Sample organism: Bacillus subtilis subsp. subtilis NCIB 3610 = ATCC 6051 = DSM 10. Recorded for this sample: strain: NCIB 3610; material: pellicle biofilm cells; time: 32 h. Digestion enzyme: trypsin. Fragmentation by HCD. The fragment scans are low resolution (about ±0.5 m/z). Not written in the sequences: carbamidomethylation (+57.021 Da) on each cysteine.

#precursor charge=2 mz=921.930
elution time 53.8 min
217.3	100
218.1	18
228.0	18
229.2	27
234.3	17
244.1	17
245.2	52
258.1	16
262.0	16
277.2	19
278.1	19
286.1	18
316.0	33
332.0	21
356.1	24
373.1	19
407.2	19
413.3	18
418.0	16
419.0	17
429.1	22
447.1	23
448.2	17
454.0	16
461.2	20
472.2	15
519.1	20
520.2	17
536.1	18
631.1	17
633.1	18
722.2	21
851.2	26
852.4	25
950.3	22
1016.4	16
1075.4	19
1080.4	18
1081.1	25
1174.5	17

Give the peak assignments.
278.1: y2 | 407.2: y3 | 536.1: y4 | 722.2: y6 | 851.2: y7 | 950.3: y8 | 245.2: b2 | 332.0: b3 | 447.1: b4 | 519.1: y4-17 | 429.1: b4-18 | 217.3: a2 | 419.0: a4

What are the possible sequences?
MLSDLGFEVESVEEMK, 0.99

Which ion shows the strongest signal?
The identity of the m/z 217.3 peak is a2: the first 2 residues (ML), charge 1+, minus CO.

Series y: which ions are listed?
y2, y3, y4, y6, y7 and y8.

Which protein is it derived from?
Biotin synthase (bioB, P53557), residues 313 to 328.

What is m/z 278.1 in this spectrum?
That's y2 at m/z 278.1, in other words the last 2 residues (MK), charge 1+.